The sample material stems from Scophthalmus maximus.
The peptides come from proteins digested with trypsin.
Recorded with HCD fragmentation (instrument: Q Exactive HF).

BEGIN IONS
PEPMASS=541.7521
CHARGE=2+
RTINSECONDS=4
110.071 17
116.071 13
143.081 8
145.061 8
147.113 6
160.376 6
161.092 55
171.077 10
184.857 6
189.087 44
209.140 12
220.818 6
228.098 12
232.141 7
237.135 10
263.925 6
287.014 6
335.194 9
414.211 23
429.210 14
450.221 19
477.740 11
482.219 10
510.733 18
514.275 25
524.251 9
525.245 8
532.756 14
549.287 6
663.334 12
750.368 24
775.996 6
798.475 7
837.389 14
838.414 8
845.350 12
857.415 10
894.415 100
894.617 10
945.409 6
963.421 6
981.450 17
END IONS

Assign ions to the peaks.
145.061 -> int SG, 147.113 -> y1, 161.092 -> a2, 171.077 -> b2-H2O, 189.087 -> b2, 228.098 -> b3-H2O, 335.194 -> y3, 450.221 -> y4, 482.219 -> y10-H2O++, 532.756 -> p-H2O++, 549.287 -> y5, 663.334 -> y6, 750.368 -> y7, 837.389 -> y8, 894.415 -> y9, 981.450 -> y10

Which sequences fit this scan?
TSGSSNVDTSK (99%)

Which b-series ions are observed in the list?
b2.

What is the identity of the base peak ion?
mz=894.415; ion=y9; description=the last 9 residues (GSSNVDTSK), charge 1+